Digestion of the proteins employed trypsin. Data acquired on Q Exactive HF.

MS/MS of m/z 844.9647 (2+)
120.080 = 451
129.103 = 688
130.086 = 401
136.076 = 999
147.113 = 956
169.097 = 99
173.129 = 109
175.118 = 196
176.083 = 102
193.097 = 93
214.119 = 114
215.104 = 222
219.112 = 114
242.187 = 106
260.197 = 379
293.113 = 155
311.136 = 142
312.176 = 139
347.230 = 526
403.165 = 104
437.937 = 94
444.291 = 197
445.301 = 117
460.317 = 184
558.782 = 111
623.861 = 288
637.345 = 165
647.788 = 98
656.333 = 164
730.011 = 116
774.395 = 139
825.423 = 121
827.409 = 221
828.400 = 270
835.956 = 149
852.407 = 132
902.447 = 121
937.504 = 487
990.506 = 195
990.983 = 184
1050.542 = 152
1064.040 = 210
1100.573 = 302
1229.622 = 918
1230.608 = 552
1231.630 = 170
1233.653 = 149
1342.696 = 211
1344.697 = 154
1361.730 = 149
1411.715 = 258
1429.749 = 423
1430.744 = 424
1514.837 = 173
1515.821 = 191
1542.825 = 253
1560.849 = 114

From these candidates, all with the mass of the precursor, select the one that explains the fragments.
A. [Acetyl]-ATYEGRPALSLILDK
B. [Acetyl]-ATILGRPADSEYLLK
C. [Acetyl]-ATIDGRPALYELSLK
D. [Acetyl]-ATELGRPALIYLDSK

Option C: [Acetyl]-ATIDGRPALYELSLK. Matched ions (b and y): 3 for A, 7 for B, 14 for C and 3 for D.

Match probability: 99%
Peak labels:
Imm-Y	136.076
y1	147.113
b11	1229.622
y1-H2O	129.103
y3	347.230
b9	937.504
b13 isotope	1430.744
b13	1429.749
y1-NH3	130.086
y2	260.197
b10	1100.573
y11^2	623.861
b13-H2O	1411.715
b14	1542.825
b2	215.104
b12	1342.696
y4	460.317
b6	656.333
internal YE	293.113
y12-NH3	1344.697
y12	1361.730
parent-H2O^2	835.956
y2-H2O	242.187
internal PA	169.097